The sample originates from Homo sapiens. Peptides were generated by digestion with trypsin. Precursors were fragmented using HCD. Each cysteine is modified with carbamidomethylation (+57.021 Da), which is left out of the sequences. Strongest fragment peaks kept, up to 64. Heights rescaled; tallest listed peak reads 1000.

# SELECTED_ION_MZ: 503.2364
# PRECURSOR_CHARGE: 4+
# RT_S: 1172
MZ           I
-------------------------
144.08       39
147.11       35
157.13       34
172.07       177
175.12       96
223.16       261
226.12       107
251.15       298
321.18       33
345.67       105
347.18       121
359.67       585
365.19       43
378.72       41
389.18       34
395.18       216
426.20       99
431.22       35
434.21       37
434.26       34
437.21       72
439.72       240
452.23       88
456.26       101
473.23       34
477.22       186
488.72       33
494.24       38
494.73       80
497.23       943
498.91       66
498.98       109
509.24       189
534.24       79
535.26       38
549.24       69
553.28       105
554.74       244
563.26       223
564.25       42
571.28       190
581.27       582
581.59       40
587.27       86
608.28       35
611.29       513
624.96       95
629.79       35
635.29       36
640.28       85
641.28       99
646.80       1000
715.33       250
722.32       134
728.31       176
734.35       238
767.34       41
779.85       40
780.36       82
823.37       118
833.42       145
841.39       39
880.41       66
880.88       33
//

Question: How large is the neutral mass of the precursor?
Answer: Using (m/z − 1.00728) × 4, the mass is 2008.916 Da.

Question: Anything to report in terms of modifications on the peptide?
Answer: No.

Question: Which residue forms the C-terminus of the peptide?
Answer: Residue: arginine (R).

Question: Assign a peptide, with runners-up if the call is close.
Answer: HLNSEHALDDRSTAQCR, firm, 99%

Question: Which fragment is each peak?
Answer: 175.12 y1, 223.16 a2, 251.15 b2, 347.18 b3-H2O, 359.67 b6++, 365.19 b3, 395.18 b7++, 434.21 b4-H2O, 437.21 internal HALD, 439.72 y7++, 452.23 b4, 477.22 y12+++, 488.72 y8-NH3++, 497.23 y8++, 498.98 precursor-NH3++++, 509.24 b9++, 534.24 y4, 549.24 y14+++, 553.28 a5, 554.74 y9++, 563.26 b5-H2O, 581.27 b5, 587.27 y15+++, 611.29 y10++, 624.96 y16+++, 635.29 y5, 646.80 y11++, 715.33 y12++, 722.32 y6, 779.85 y13++, 823.37 y14++

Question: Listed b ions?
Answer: b2, b3, b4, b5, b6, b7 and b9.

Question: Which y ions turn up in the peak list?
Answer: y1, y4, y5, y6, y7, y8, y9, y10, y11, y12, y13, y14, y15 and y16.

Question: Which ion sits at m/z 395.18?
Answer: Identity of m/z 395.18: b7++ - the first 7 residues (HLNSEHA), charge 2+.